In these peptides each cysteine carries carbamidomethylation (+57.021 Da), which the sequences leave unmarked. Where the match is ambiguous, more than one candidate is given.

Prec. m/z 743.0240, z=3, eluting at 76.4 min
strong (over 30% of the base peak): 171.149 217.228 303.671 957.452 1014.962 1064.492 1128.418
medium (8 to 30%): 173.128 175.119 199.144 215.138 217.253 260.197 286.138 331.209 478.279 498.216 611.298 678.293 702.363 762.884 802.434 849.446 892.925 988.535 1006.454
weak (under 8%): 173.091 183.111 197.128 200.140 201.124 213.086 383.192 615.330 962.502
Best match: VVDEMENRYELFSHFGVR (almost certain, 99%)
Modifications: none
Precursor mass error: -1.2 ppm
Intensity explained: 58%
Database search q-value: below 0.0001
Protein's organism: Streptococcus mutans
What each peak is: {"a2": 171.149, "y1": 175.119, "b2": 199.144, "y3": 331.209, "y4": 478.279, "y5": 615.330, "y6": 702.363, "y12++": 762.884, "y7": 849.446, "y14++": 892.925, "y15++": 957.452, "y8": 962.502, "y16-NH3++": 1006.454, "y16++": 1014.962, "y17++": 1064.492}

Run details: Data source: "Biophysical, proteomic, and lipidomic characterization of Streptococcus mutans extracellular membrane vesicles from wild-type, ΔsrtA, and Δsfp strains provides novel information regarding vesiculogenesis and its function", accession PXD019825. Sample source (organism): Streptococcus mutans serotype C. The sample: material: cytoplasmic membrane; medium: Terleckyj defined medium; genotype: wild type. Proteins were digested with trypsin. The measurements were made on Q Exactive HF.